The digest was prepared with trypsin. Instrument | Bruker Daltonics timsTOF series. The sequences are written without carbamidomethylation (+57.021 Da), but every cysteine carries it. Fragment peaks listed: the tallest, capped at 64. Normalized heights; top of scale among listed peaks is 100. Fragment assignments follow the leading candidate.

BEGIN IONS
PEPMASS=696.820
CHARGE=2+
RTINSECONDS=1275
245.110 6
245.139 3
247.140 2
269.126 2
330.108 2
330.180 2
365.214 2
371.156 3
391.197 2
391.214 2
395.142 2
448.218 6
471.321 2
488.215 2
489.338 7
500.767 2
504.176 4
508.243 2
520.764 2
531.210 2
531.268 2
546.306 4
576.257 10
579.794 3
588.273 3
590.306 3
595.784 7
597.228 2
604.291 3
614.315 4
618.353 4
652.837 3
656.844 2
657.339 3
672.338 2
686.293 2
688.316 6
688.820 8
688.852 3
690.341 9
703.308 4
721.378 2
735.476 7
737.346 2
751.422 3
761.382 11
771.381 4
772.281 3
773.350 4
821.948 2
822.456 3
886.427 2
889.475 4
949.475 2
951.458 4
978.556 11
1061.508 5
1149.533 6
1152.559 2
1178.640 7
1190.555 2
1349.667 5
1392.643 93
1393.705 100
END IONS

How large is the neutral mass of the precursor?
1391.625 Da = 2 × (m/z − 1.00728).

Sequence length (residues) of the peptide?
Number of residues: 13.

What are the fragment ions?
391.197 y3+, 448.218 y4+, 690.341 y6+, 761.382 y7+, 889.475 y8+, 1061.508 y10+, 531.268 y10++, 1190.555 y11+, 595.784 y11++, 504.176 b5+, 703.308 b7+, 672.338 y6-H2O+, 686.293 b7-NH3+, 688.316 precursor-NH3++, 1392.643 precursor+, 688.820 precursor-NH3++ isotope

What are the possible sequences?
MAEGDKAIEGTDR - firm, 99%

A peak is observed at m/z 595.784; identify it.
The ion observed at m/z 595.784 is y11++. It represents the last 11 residues (EGDKAIEGTDR), charge 2+.

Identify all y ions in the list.
y3, y4, y6, y7, y8, y10 and y11.

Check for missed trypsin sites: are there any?
n = 1; after K6.

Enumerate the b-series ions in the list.
b5 and b7.